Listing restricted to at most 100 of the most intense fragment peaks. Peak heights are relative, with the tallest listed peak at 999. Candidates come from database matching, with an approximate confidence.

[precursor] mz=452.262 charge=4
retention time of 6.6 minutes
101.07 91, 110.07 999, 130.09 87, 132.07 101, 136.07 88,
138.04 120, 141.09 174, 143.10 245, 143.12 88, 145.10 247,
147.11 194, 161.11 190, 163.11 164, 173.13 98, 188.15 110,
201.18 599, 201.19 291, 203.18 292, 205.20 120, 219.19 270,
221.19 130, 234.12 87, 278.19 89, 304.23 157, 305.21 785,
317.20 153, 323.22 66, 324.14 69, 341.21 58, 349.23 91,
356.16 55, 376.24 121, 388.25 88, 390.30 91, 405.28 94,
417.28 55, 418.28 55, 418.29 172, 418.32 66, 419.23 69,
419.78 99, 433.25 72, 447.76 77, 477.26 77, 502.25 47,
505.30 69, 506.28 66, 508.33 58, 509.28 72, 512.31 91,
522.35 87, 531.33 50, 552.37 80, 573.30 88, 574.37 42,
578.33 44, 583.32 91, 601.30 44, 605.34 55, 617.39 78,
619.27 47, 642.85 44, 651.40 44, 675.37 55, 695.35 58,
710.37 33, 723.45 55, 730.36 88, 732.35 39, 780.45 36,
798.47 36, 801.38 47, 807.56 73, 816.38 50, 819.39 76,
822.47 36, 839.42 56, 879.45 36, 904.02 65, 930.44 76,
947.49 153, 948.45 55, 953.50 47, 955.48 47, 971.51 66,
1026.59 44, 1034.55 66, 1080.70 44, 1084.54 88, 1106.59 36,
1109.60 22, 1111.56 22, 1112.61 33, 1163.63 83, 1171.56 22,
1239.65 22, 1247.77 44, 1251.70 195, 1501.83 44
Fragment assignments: 110.07 -> Imm-H, 317.20 -> y3-H2O++, 390.30 -> a1+, 418.29 -> b1+, 447.76 -> precursor-H2O++++, 505.30 -> b6-NH3++, 522.35 -> y2+, 578.33 -> b7++, 642.85 -> b8++, 651.40 -> y3+, 780.45 -> y4+, 1026.59 -> b6+, 1034.55 -> y6-NH3+, 1251.70 -> y8+
Peptide call: [iTRAQ8plex]-LHSIRDEEAK[iTRAQ8plex], fairly confident, 95%
Mods: an iTRAQ 8-plex tag on the N-terminus and an iTRAQ 8-plex tag on K10 | Molecular formula: C64[13C]14H132N22[15N]2O24 | Theoretical neutral mass: 1805.0257 Da | Bonds covered: 5 of 9 | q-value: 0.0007 | Measured neutral mass: 1805.019 Da | Order not shown by the fragments: S3-D6, A9-K10

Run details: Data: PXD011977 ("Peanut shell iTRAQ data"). The sample derives from Arachis hypogaea. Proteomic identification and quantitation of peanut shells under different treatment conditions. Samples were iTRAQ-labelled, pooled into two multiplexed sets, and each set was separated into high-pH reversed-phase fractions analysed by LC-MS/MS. Sample details: run type: fraction series; material: shell; extract: high-pH reversed-phase peptide fraction; itraq channels: mixed treatment conditions. Proteins were proteolysed with trypsin. Data acquired on TripleTOF 5600.